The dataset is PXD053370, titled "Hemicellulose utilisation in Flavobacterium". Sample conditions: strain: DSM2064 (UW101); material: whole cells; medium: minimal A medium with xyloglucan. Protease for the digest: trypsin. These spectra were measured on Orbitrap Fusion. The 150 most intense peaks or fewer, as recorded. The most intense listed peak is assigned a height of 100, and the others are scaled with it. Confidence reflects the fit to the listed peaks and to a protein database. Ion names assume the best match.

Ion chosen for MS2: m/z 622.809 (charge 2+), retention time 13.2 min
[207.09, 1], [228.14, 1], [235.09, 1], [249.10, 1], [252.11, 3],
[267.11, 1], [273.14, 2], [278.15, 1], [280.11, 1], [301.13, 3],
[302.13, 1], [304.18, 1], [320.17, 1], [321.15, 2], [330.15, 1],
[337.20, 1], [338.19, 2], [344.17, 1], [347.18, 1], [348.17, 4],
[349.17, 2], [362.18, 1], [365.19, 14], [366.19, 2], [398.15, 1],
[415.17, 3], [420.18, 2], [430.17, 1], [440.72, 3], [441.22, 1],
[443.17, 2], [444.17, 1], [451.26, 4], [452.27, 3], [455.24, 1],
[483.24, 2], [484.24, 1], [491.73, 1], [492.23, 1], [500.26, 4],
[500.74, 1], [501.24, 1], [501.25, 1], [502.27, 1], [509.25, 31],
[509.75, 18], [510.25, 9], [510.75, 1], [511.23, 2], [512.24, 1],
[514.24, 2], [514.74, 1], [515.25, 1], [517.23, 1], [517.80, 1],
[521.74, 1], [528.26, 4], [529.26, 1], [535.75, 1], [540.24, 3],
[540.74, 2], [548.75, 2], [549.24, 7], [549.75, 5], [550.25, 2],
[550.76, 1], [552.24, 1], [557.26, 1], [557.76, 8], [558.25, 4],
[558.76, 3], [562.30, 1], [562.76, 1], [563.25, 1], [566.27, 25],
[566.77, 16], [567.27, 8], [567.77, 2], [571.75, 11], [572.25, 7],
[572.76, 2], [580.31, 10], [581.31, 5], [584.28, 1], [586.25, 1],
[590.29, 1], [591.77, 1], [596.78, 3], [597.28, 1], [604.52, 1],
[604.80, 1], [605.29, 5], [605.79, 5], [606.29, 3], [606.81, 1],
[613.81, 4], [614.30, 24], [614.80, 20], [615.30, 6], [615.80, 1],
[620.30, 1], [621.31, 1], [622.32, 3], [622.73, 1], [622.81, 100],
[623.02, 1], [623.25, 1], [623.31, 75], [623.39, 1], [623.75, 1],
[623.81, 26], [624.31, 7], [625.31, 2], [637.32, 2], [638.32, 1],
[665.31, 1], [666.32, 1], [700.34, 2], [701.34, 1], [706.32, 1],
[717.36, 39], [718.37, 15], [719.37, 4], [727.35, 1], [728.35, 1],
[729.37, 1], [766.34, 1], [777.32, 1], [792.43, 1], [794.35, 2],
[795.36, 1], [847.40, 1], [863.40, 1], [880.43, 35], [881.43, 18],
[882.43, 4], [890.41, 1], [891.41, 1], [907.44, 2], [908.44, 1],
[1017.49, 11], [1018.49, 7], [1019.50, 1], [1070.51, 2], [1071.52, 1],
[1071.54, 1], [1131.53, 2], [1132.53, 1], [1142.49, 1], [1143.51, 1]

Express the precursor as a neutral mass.
1243.603 Da. Working: subtract the proton mass 1.00728 from the m/z, then multiply by 2.

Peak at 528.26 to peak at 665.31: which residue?
Taking the difference yields 137.05, in agreement with histidine (H), residue mass 137.06.

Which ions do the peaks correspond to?
y3 at 451.26, y4 at 580.31, y5 at 717.36, y6 at 880.43, y6++ at 440.72, y7 at 1017.49, y7++ at 509.25, y8 at 1131.53, y8++ at 566.27, b3 at 365.19, b4 at 528.26, b5 at 665.31, b6 at 794.35, b7 at 907.44, b8 at 1070.51, b8++ at 535.75, y2-H2O at 320.17, y2-NH3 at 321.15, y4-H2O at 562.30, y5-NH3 at 700.34, y6-NH3 at 863.40, y8-H2O++ at 557.26, y8-NH3++ at 557.76, b3-H2O at 347.18, b3-NH3 at 348.17, b4-NH3 at 511.23, b6-NH3 at 777.32, b7-NH3 at 890.41, a3 at 337.20, a5 at 637.32, parent-H2O++ at 613.81, parent-NH3++ at 614.30, parent++ at 622.81, HE-H2O internal at 249.10, NH internal at 252.11, HE internal at 267.11, HY internal at 301.13, NHY internal at 415.17, YHE internal at 430.17, HY internal isotope at 302.13, b3-NH3 isotope at 349.17, b3 isotope at 366.19, y3 isotope at 452.27, y7++ isotope at 509.75, y7++ 2nd isotope at 510.25, y7++ 3rd isotope at 510.75, b4 isotope at 529.26, y8-NH3++ isotope at 558.25, y8-NH3++ 2nd isotope at 558.76, y8++ isotope at 566.77, y8++ 2nd isotope at 567.27, y8++ 3rd isotope at 567.77, y4 isotope at 581.31, parent-NH3++ isotope at 614.80, parent-NH3++ 2nd isotope at 615.30, parent-NH3++ 3rd isotope at 615.80, parent++ isotope at 623.31, parent++ 2nd isotope at 623.81, parent++ 3rd isotope at 624.31, a5 isotope at 638.32, y5-NH3 isotope at 701.34, y5 isotope at 718.37, y5 2nd isotope at 719.37, b6 isotope at 795.36, y6 isotope at 881.43, y6 2nd isotope at 882.43, b7-NH3 isotope at 891.41, b7 isotope at 908.44, y7 isotope at 1018.49, y7 2nd isotope at 1019.50, y8 isotope at 1132.53

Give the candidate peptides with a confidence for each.
INHYHELYR
Reliability: 0.99

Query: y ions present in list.
y3, y4, y5, y6, y7 and y8.

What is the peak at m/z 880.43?
At m/z 880.43 the ion is y6, which denotes the last 6 residues (YHELYR), charge 1+.